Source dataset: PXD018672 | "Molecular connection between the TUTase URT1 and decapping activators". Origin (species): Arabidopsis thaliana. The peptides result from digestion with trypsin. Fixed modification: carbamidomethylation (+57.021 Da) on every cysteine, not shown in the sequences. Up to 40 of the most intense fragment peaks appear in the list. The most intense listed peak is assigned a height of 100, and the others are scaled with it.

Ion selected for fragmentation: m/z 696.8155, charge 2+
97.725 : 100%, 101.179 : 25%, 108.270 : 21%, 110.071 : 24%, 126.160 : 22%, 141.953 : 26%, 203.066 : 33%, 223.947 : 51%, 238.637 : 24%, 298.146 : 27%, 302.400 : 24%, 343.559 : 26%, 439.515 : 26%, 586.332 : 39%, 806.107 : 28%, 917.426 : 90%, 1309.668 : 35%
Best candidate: SDSSVSEDGPKER
Assignment confidence: very likely
Chemical formula: C54H89N17O26; Calculated monoisotopic mass: 1391.6165 Da; Error: -0.0 ppm; Matched intensity: 26%; Bond coverage: 3 of 12; Measured neutral mass: 1391.616 Da
Fragment ions:
917.426 y8
586.332 y5
203.066 b2